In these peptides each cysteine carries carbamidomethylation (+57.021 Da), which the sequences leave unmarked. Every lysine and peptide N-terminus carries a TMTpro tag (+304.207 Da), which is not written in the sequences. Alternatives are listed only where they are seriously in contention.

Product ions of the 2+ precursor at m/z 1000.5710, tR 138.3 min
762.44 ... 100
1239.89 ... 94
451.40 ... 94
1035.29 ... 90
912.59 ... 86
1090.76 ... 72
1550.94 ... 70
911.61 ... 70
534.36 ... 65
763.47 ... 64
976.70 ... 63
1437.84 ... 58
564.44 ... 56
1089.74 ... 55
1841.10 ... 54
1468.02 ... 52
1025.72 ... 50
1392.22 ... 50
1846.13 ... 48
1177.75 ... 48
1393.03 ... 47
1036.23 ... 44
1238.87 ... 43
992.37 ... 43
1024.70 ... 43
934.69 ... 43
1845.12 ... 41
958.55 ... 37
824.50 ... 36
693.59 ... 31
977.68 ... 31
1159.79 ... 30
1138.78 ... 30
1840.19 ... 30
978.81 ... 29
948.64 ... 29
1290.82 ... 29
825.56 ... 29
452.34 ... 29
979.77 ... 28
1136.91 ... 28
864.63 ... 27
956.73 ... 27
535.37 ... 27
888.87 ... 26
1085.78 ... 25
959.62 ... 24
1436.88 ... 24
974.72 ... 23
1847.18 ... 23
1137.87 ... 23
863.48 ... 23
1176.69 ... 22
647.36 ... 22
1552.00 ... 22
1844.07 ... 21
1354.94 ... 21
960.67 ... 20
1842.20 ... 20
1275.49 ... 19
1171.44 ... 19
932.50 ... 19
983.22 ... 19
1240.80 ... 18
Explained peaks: 451.40: y1; 452.34: y1 iso1; 534.36: b2; 535.37: b2 iso1; 564.44: y2; 647.36: b3; 693.59: y3; 762.44: b4; 763.47: b4 iso1; 824.50: y4; 863.48: b5; 911.61: y5; 948.64: a6; 976.70: b6; 977.68: b6 iso1; 1024.70: y6; 1089.74: b7; 1159.79: b8-NH3; 1176.69: b8; 1238.87: y8; 1290.82: b9-NH3; 1436.88: b10
Sequence: NDLDTLLSMEIK - 99%
Mods: only the fixed ones
Chemical formula: C75[13C]14H152N16[15N]4O28S
Theoretical neutral mass: 1999.1157 Da
Error: +5.9 ppm
Share of listed intensity explained: 38%
Order not fixed by the main ion series: N1-D2

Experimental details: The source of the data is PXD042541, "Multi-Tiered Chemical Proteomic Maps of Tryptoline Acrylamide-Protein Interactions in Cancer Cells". The material is from Homo sapiens. Recorded for this sample: strain: Ramos; material: cells. The peptides result from digestion with trypsin. Ion dissociation was performed by CID. Expect fragment mass errors of up to 0.5 m/z.